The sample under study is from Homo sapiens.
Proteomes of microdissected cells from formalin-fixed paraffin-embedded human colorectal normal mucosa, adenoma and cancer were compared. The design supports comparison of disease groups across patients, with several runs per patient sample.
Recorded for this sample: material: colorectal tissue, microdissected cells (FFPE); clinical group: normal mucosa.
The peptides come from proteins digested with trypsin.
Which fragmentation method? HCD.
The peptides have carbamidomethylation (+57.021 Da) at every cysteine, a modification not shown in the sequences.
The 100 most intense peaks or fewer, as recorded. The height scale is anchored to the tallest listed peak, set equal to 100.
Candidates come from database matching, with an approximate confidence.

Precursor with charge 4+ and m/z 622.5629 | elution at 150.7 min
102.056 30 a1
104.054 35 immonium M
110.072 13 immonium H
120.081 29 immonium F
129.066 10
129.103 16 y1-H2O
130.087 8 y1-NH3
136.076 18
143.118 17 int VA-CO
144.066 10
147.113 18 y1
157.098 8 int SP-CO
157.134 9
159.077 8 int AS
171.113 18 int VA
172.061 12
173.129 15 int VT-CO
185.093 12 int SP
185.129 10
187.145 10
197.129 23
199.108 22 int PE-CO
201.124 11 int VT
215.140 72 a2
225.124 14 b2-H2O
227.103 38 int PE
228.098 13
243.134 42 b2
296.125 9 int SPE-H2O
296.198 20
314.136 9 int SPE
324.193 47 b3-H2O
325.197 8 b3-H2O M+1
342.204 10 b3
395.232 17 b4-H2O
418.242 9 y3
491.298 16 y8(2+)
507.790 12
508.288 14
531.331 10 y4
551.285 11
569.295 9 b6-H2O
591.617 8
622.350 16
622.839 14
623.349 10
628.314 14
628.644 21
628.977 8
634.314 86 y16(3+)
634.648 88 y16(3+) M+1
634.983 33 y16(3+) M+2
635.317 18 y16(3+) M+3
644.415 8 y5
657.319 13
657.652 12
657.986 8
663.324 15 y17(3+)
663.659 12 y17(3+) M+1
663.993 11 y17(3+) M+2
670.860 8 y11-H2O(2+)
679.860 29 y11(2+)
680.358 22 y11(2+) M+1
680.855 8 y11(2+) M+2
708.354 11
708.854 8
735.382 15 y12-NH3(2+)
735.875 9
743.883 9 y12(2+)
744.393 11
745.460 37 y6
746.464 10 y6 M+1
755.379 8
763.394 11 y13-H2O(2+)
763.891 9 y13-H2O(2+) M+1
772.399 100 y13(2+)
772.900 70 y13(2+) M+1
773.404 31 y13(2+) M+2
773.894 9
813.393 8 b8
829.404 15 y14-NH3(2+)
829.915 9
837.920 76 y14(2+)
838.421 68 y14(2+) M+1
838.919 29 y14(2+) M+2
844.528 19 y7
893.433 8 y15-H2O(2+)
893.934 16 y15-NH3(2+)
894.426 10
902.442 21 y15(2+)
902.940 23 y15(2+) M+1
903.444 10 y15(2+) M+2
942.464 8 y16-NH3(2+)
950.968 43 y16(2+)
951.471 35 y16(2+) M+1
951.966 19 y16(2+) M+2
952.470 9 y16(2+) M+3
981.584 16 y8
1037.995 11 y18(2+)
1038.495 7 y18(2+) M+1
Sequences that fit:
1. ELVASSPEMGQDFDHVTLLRDK (prob. 99%)
Molecular formula: C107H171N29O37S
Calculated monoisotopic mass: 2486.2111 Da
Protein match: Spectrin beta chain, erythrocytic (SPTB, P11277)
Protein positions: 1710-1731
Measured neutral mass: 2486.222 Da